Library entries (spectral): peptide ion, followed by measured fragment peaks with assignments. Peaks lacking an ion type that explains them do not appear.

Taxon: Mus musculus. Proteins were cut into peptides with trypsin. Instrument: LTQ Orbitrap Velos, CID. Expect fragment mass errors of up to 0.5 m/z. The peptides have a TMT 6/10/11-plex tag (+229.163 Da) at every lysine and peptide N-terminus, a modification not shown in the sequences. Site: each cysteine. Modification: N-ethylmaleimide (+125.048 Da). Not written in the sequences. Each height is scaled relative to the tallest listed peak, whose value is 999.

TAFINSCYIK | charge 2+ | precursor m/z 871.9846
303.37 = 64 "a1" | 331.26 = 149 "b1" | 376.28 = 205 "y1" |
402.28 = 244 "b2" | 489.37 = 210 "y2" | 521.31 = 98 "a3" |
549.32 = 626 "b3" | 550.21 = 77 "b3 13C" | 652.43 = 146 "y3" |
662.43 = 343 "b4" | 663.44 = 90 "b4 13C" | 776.48 = 219 "b5" |
863.24 = 868 "p-18^2" | 880.40 = 159 "y4" | 967.44 = 367 "y5" |
1064.57 = 96 "y6-17" | 1081.46 = 999 "y6" | 1082.48 = 162 "y6 13C" |
1091.53 = 108 "b7" | 1194.69 = 463 "y7" | 1195.68 = 96 "y7 13C" |
1254.64 = 298 "b8" | 1341.64 = 501 "y8" | 1342.56 = 89 "y8 13C" |
1367.59 = 573 "b9" | 1368.75 = 102 "b9 13C" | 1412.66 = 364 "y9" |
1413.66 = 108 "y9 13C"
Chance of being right: 99%

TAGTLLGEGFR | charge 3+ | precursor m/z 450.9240
175.26 = 50 "y1" | 322.32 = 36 "y2" | 337.31 = 151 "b5^2" |
339.81 = 122 "y6^2" | 379.35 = 136 "y3" | 394.13 = 904 "b6^2" |
422.37 = 152 "b7^2" | 441.41 = 138 "b3-18" | 487.10 = 206 "b8^2" |
508.33 = 151 "y4" | 509.36 = 64 "y4 13C" | 515.65 = 93 "b9^2" |
542.38 = 35 "b4-18" | 560.38 = 92 "b4" | 561.31 = 35 "b4 13C" |
565.36 = 999 "y5" | 589.32 = 138 "b10^2" | 655.45 = 33 "b5-18" |
673.39 = 529 "b5" | 674.36 = 282 "b5 13C" | 678.34 = 126 "y6"
Chance of being right: 99%

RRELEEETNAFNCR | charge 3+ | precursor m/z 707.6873
271.84 = 419 "b2^2" | 392.93 = 143 "b4^2" | 457.42 = 641 "b5^2" |
521.83 = 511 "b6^2" | 586.53 = 381 "b7^2" | 664.12 = 270 "y4" |
693.91 = 999 "b9^2" | 735.28 = 259 "y5" | 803.12 = 326 "b11^2" |
849.43 = 187 "y6" | 860.31 = 635 "b12^2" | 868.67 = 214 "y13^2" |
950.50 = 366 "y7" | 1079.45 = 247 "y8" | 1208.47 = 207 "y9" |
1209.48 = 155 "y9 13C"
Chance of being right: 99%

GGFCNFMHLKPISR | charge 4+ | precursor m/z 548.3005
360.58 = 259 "y7^3 or b4^2" | 415.29 = 358 "y5^2" | 472.08 = 999 "y4" |
491.30 = 276 "b3 or y10^3" | 540.32 = 555 "y7^2" | 573.85 = 759 "b10^3" |
605.85 = 354 "y8^2" | 624.75 = 150 "b8^2" | 672.93 = 107 "b13^3 or b9-17^2" |
679.34 = 196 "y9^2" | 681.52 = 123 "b9^2" | 719.32 = 86 "b4" |
736.37 = 133 "y10^2" | 833.30 = 275 "b5" | 834.28 = 120 "b5 13C" |
980.43 = 178 "b6" | 981.42 = 94 "b6 13C" | 1111.38 = 140 "b7" |
1112.44 = 74 "b7 13C"
Chance of being right: 99%

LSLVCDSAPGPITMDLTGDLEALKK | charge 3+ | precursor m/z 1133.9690
430.29 = 194 "b2" | 580.41 = 446 "y6^2" | 642.41 = 321 "b4" |
733.53 = 346 "y2" | 846.63 = 243 "y3" | 917.70 = 456 "y4" |
918.66 = 291 "y4 13C" | 985.44 = 999 "b6" | 1046.73 = 250 "y5" |
1054.47 = 304 "b7-18 or b18-18^2" | 1072.43 = 701 "b7" | 1080.63 = 264 "y16^2" |
1143.50 = 697 "b8" | 1159.81 = 489 "y6" | 1160.71 = 332 "y6 13C" |
1165.08 = 368 "y18^2" | 1208.48 = 577 "y19^2" | 1256.66 = 188 "y20-18^2 or y7-18" |
1331.82 = 332 "y8" | 1379.99 = 391 "y21^2" | 1432.81 = 387 "y9" |
1513.15 = 212 "b24^2" | 1661.00 = 241 "y11" | 1661.90 = 273 "y11 13C"
Chance of being right: 99%